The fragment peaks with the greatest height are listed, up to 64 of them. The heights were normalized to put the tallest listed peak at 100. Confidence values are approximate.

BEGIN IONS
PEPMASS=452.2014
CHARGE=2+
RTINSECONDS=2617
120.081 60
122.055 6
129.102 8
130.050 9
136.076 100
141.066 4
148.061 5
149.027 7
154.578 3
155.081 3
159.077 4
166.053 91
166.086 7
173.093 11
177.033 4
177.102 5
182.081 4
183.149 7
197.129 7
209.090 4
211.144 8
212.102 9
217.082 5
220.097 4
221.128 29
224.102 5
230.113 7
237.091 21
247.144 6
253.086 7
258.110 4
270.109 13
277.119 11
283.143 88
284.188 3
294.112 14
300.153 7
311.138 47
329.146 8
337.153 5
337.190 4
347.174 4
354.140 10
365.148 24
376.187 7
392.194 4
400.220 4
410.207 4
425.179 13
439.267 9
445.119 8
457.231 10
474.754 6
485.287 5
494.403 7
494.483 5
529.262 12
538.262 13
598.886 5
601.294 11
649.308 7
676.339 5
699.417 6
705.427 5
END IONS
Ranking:
- YFVEAGAM[Oxidation]	very strong
Theoretical neutral mass: 902.3844 Da | Mass error: +4.2 ppm | Intensity explained: 61% | Cleavages seen: 6 of 7 | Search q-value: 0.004 | Protein: T-complex protein 1 subunit alpha (TCP1, P17987) | Residues: 299-306 | Neutral mass: 902.388 Da
Interpreted peaks: 166.053 y1 | 237.091 y2 | 294.112 y3 | 365.148 y4 | 311.138 b2 | 410.207 b3 | 173.093 y2-CH4SO | 230.113 y3-CH4SO | 529.262 y6-CH4SO | 392.194 b3-H2O | 283.143 a2 | 247.144 int. FV | 258.110 int. EAG | 300.153 int. VEA | 329.146 int. EAGA | 376.187 int. FVE | 120.081 immonium F | 136.076 immonium Y

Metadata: Sample species: Homo sapiens. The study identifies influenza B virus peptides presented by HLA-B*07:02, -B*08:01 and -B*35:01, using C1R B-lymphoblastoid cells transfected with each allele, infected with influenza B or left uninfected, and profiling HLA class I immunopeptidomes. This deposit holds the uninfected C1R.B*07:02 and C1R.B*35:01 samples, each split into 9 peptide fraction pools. Sample conditions: strain: C1R.B*35:01; material: B-lymphoblastoid cells; genotype: transfected with HLA-B*35:01; treatment: uninfected; extract: HLA class I peptides immunopurified with W6/32 antibody; fraction: pool 7. Undigested sample; no protease applied. Run on Q Exactive.